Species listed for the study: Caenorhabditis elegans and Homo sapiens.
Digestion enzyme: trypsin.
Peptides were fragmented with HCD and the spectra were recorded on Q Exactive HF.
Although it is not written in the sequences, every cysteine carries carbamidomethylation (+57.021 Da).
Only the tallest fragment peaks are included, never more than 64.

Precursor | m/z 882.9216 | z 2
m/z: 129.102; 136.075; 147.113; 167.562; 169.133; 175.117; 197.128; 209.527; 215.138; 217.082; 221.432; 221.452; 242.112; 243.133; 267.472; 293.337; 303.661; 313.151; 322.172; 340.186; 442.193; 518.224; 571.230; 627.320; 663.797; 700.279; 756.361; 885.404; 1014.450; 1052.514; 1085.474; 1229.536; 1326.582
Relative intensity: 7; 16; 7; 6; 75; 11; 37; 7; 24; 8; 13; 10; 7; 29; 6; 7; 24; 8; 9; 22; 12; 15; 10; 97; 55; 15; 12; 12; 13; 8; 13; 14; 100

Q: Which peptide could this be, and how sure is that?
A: ELPVPGSAEEEPPSGGGR (99%)

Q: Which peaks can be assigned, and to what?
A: 1326.58 y14; 627.32 y7; 169.13 int. PV-CO; 663.80 y14²⁺; 197.13 int. PV; 243.13 b2; 215.14 a2; 340.19 b3; 1229.54 y13; 1085.47 y11; 1014.45 y10; 885.40 y9; 756.36 y8; 442.19 int. PGSAE; 175.12 y1; 571.23 int. PGSAEE; 322.17 b3-H2O; 313.15 int. PGSA; 242.11 int. PGS

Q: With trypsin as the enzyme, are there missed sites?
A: The peptide contains none.

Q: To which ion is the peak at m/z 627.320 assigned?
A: For m/z 627.320, the assignment is y7: the last 7 residues (PPSGGGR), charge 1+.